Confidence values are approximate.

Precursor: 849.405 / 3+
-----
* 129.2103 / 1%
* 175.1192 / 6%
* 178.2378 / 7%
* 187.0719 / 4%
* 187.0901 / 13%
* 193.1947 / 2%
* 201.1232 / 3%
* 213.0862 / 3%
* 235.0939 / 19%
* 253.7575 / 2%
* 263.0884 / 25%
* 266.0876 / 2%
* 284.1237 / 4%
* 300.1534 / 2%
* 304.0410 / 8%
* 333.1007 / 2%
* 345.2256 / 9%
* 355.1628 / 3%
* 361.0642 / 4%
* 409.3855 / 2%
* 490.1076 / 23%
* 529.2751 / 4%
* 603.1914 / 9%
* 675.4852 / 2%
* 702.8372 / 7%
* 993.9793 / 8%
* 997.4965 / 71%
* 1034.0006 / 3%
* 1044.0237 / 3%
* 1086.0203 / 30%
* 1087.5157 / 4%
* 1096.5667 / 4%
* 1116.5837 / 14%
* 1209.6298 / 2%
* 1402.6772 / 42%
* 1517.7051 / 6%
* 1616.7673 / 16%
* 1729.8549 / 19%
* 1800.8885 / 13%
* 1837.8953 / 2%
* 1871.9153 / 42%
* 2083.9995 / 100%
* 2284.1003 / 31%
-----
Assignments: 175.1192 [y1 +R] | 345.2256 [y3 +AV] | 1116.5837 [y11] | 1402.6772 [y14 +GND] | 1517.7051 [y15 +D] | 1616.7673 [y16 +V] | 1729.8549 [y17 +L] | 1800.8885 [y18 +A] | 1871.9153 [y19 +A] | 993.9793 [y20(2+) +D] | 2083.9995 [y21 +P] | 1086.0203 [y22(2+) +S] | 2284.1003 [y23 +L] | 263.0884 [b2 +MM] | 1034.0006 [y21-NH3(2+)] | 235.0939 [a2] | 187.0719 [int. DA] | 201.1232 [int. LS] | 213.0862 [int. PD] | 284.1237 [int. PDA] | 300.1534 [int. GEL] | 355.1628 [int. PDAA]
Peptide call: MMLSPDAALVDGNDGRGELSGDAVR
Conf.: confident, 99%
Other possibilities: n/a
Molecular formula: C103H172N32O39S2; Monoisotopic mass: 2545.1901 Da; Share of listed intensity explained: 70%; Bonds covered: 13 of 24; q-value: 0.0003; Protein match: Nuclear pore complex protein Nup160 (LOC113501404, A0A7E5WC87); Species: Trichoplusia ni; Observed mass: 2545.193 Da; Stretches of unproven order: G12-D14, G15-D22, A23-V24

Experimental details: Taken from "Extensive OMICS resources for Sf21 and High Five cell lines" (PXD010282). The study covers Spodoptera frugiperda and Trichoplusia ni. Digestion protease: trypsin. Fragment m/z values are singly charged equivalents where a charge could be assigned, and as recorded otherwise.